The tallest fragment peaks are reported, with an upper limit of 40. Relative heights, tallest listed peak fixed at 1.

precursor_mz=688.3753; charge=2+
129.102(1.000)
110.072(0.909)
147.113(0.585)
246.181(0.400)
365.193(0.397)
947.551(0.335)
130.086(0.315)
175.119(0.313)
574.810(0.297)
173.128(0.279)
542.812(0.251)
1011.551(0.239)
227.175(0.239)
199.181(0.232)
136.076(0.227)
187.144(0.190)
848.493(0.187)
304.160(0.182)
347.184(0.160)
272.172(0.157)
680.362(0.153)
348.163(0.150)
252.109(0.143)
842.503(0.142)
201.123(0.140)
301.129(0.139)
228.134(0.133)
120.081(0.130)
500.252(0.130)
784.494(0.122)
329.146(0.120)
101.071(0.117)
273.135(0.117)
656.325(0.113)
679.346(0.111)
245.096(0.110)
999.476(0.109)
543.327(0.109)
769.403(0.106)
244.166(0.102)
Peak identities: Imm-Q = 101.071; Imm-H = 110.072; y1-H2O = 129.102; y1-NH3 = 130.086; Imm-Y = 136.076; y1 = 147.113; b2 = 228.134; b3-H2O = 347.184; b3-NH3 = 348.163; b3 = 365.193; y9-CH4SO^2+ = 542.812; y9^2+ = 574.810; y7-CH4SO = 784.494; y7 = 848.493; y8-CH4SO = 947.551; y8 = 1011.551
Candidates, best first:
* LNHYQVM(+15.99)TILK	almost certain
PTMs: oxidation on M7 | Chemical formula: C62H102N16O17S | Theoretical neutral mass: 1374.7330 Da | Precursor error: +2.2 ppm | Matched intensity: 58% | Bonds covered: 4 of 10 | Neutral mass: 1374.736 Da | Order taken from the database: L1-N2, Q5-L10

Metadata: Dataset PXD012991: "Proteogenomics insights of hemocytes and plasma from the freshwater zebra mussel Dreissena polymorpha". Material from Dreissena polymorpha was analysed. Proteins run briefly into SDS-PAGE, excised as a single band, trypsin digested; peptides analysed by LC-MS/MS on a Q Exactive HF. Cleavage enzyme: trypsin.